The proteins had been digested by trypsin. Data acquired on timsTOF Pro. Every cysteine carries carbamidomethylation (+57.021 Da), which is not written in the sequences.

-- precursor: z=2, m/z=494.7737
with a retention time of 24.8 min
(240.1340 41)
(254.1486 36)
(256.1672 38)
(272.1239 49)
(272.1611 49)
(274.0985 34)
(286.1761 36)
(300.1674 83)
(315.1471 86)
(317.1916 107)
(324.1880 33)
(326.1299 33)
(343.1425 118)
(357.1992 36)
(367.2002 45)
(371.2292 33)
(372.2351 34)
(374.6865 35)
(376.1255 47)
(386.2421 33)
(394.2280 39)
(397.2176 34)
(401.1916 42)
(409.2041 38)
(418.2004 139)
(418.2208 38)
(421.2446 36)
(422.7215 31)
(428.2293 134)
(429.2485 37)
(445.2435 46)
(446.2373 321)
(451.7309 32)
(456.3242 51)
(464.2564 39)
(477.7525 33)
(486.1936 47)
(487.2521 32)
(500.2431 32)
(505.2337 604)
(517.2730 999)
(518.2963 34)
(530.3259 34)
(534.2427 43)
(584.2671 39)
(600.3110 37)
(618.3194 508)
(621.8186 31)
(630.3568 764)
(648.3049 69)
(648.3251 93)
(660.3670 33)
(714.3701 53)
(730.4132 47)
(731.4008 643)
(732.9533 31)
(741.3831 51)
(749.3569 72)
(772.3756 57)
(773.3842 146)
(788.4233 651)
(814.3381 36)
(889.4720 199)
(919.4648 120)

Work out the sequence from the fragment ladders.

Neutral mass 987.533 Da (precursor m/z 494.7737, 2+).

y-ion ladder, read starting at the C-terminus, from H2O plus a proton (19.018):
y ion 418.2004: +399.1826 = an open gap
y ion 505.2337: +87.0333 = S
y ion 618.3194: +113.0857 = L/I
y ion 731.4008: +113.0814 = L/I
y ion 788.4233: +57.0225 = G
y ion 889.4720: +101.0487 = T
From the last y ion to the intact peptide (MH+): 99.07 = V

Result: VTGLLS{399.1826}, incomplete where a mass is shown. Any L could be I.

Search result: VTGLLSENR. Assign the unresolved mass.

- ENR: calculated 399.187, observed 399.1826
Whole peptide: calculated 987.535 Da, measured 987.533.

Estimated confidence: 99%
Fragment matches: 240.1340 (b3-H2O) | 254.1486 (internal TGL-H2O) | 272.1611 (internal TGL) | 357.1992 (y6-H2O^2) | 371.2292 (b4) | 418.2004 (y3) | 445.2435 (y8^2) | 505.2337 (y4) | 600.3110 (y5-H2O) | 618.3194 (y5) | 714.3701 (y6-NH3) | 731.4008 (y6) | 788.4233 (y7) | 889.4720 (y8)
Likely interfering peptide: AGMTLAEAAR, charge 2, m/z 495.75; its peaks: 317.1916 (y3) | 446.2373 (y4) | 517.2730 (y5) | 630.3568 (y6) | 919.4648 (y9)